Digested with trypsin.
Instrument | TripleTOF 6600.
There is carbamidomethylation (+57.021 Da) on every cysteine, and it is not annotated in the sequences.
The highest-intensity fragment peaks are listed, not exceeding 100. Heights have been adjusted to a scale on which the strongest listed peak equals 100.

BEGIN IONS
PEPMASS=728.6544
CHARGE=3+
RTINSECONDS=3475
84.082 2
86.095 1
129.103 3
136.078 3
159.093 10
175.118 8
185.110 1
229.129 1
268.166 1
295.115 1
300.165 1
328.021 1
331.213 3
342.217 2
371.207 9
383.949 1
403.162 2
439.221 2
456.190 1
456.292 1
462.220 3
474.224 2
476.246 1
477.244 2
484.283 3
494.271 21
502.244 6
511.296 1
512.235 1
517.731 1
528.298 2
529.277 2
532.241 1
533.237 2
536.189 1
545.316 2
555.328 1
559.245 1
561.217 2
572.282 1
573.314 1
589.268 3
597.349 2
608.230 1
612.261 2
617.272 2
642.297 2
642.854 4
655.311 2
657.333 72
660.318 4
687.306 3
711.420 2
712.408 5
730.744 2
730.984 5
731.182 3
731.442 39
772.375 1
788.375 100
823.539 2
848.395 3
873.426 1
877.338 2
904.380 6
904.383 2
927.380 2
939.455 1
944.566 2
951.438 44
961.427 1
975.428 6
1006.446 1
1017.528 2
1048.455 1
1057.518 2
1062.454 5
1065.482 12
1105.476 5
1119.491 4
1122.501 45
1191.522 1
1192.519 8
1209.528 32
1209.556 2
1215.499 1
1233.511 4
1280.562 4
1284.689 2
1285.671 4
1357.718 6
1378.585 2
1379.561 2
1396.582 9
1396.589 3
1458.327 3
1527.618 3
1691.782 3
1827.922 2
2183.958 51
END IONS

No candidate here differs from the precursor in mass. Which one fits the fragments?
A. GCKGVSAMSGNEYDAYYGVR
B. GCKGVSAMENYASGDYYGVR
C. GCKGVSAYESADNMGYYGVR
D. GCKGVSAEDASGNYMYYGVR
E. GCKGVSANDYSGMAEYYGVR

Answer: D

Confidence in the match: 99%
Assigned peaks:
175.118	y1
331.213	y3
494.271	y4
657.333	y5
788.375	y6
951.438	y7
1065.482	y8
533.237	y8^2
1122.501	y9
1209.528	y10
1280.562	y11
502.244	b5
589.268	b6
660.318	b7
904.383	b9
975.428	b10
1062.454	b11
1119.491	b12
1233.511	b13
617.272	b13^2
1396.582	b14
1527.618	b15
927.380	b17^2
477.244	y4-NH3
1048.455	y8-NH3
1105.476	y9-NH3
1191.522	y10-H2O
1192.519	y10-NH3
642.297	b7-H2O
1215.499	b13-H2O
1378.585	b14-H2O
1379.561	b14-NH3
2183.958	parent
84.082	Imm-K-NH3
136.078	Imm-Y